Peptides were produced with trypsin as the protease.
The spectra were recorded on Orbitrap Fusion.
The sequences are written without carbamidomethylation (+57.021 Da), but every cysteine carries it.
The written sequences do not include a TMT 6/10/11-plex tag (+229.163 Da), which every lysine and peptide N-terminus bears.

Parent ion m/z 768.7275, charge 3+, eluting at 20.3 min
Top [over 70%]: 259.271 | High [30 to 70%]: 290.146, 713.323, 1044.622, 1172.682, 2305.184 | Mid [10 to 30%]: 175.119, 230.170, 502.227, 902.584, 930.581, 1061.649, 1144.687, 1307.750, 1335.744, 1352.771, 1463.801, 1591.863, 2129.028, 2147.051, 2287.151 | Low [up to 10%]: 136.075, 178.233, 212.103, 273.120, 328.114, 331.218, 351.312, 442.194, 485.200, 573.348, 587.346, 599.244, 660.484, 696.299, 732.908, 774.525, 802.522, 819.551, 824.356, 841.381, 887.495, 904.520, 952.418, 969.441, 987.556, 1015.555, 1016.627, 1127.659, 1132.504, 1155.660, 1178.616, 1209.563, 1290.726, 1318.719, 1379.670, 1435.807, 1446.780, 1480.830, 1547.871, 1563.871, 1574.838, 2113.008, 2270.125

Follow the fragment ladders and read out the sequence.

In neutral form, the 3+ precursor at m/z 768.7275 has a mass of 2303.161 Da.

The y ions, taken from the C-terminus, build up from water plus a proton (19.018):
y1 175.119: +156.101 = R
y2 290.146: +115.027 = D
y4 502.227: +212.081 = possibly D + P
y6 713.323: +211.096 = possibly N + P
y7 841.381: +128.058 = Q
y8 969.441: +128.060 = Q
y9 1132.504: +163.063 = Y
MH+ - last y ion: 1171.66 = a stretch that the mass alone does not identify

Here is the b series, read from the N-terminus and starting from a proton (1.007):
b1 331.218: +330.211 = T with the terminal +229.16
b3 802.522: +471.304 = possibly K(+229.16) + N
b4 930.581: +128.059 = Q
b5 1044.622: +114.041 = N
b6 1172.682: +128.060 = Q
b7 1335.744: +163.062 = Y
b8 1463.801: +128.057 = Q
b9 1591.863: +128.062 = Q

Together the steps give T{471.304}QNQYQQ{211.096}{212.081}DR, with each open stretch written as its mass.

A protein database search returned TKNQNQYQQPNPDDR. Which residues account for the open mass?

- K(tmt)N: calculated 471.301, observed 471.304
- PN: calculated 211.096, observed 211.096
- PD: calculated 212.080, observed 212.081
Peptide mass: 2303.166 Da (calculated).

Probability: 0.99
Labelled peaks: 175.119 [y1 +R]; 290.146 [y2 +D]; 502.227 [y4 +PD]; 713.323 [y6 +PN]; 841.381 [y7 +Q]; 969.441 [y8 +Q]; 1132.504 [y9 +Y]; 331.218 [b1 +T]; 802.522 [b3 +KN]; 930.581 [b4 +Q]; 1044.622 [b5 +N]; 1172.682 [b6 +Q]; 1335.744 [b7 +Y]; 1463.801 [b8 +Q]; 1591.863 [b9 +Q]; 273.120 [y2-17]; 485.200 [y4-17]; 599.244 [y5-17]; 696.299 [y6-17]; 824.356 [y7-17]; 952.418 [y8-17]; 1155.660 [b6-17]; 1318.719 [b7-17]; 1446.780 [b8-17]; 1574.838 [b9-17]; 660.484 [a2]; 774.525 [a3]; 902.584 [a4]; 1016.627 [a5]; 1144.687 [a6]; 1307.750 [a7]; 1435.807 [a8]; 1563.871 [a9]; 212.103 [int PN]; 328.114 [int PDD]; 136.075 [immonium Y]; 230.170 [intact tag]